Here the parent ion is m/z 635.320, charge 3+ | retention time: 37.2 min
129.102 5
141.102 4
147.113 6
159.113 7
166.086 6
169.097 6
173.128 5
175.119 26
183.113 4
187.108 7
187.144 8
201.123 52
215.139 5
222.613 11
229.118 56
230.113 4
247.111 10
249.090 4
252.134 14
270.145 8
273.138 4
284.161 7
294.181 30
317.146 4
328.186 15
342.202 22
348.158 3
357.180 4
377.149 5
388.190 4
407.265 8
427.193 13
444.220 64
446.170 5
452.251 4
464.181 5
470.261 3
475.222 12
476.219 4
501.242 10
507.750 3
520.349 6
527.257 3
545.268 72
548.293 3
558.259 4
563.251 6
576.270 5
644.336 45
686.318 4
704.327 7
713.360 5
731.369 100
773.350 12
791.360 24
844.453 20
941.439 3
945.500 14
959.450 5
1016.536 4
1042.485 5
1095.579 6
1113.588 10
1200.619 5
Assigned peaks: 175.119 [y1 +R], 444.220 [y4 +PGD], 222.613 [y4(2+)], 545.268 [y5 +T], 273.138 [y5(2+)], 644.336 [y6 +V], 731.369 [y7 +S], 844.453 [y8 +L], 945.500 [y9 +T], 1016.536 [y10 +A], 1113.588 [y11 +P], 1200.619 [y12 +S], 229.118 [b2 +DI], 328.186 [b3 +V], 475.222 [b4 +M[Oxidation]], 576.270 [b5 +T], 704.327 [b6 +Q], 791.360 [b7 +S], 959.450 [b9 +PA], 427.193 [y4-NH3], 527.257 [y5-H2O], 713.360 [y7-H2O], 357.180 [y7-H2O(2+)], 1095.579 [y11-H2O], 548.293 [y11-H2O(2+)], 558.259 [b5-H2O], 686.318 [b6-H2O], 773.350 [b7-H2O], 941.439 [b9-H2O], 1042.485 [b10-H2O], 201.123 [a2], 141.102 [int(PA-CO)], 159.113 [int(SV-CO)], 169.097 [int(PA)], 187.108 [int(SV)], 187.144 [int(TL-CO)], 215.139 [int(TL)], 230.113 [int(TQ)], 247.111 [int(VM[Oxidation])], 249.090 [int(M[Oxidation]T)], 252.134 [int(PAT-H2O)], 270.145 [int(PAT)], 317.146 [int(TQS)], 348.158 [int(VM[Oxidation]T)], 377.149 [int(M[Oxidation]TQ)], 464.181 [int(M[Oxidation]TQS)], 470.261 [int(PATLS)], 476.219 [int(VM[Oxidation]TQ)]
Proposed sequence: DIVM[Oxidation]TQSPATLSVTPGDR, probability 0.99
Chemical formula: C79H134N22O30S; Calculated mass: 1902.9357 Da; Bond coverage: 14 of 17; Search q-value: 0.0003

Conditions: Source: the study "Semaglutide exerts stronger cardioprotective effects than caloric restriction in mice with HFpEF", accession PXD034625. The origin of the sample is Mus musculus. Aged female mice were fed a high-fat diet with angiotensin II infusion to model HFpEF, then treated with semaglutide, vehicle or pair feeding, and compared with chow controls. Left ventricle and plasma proteomes were measured. Recorded for this sample: material: blood plasma. Enzymatic digestion was performed using trypsin. Tandem mass spectra were obtained by HCD.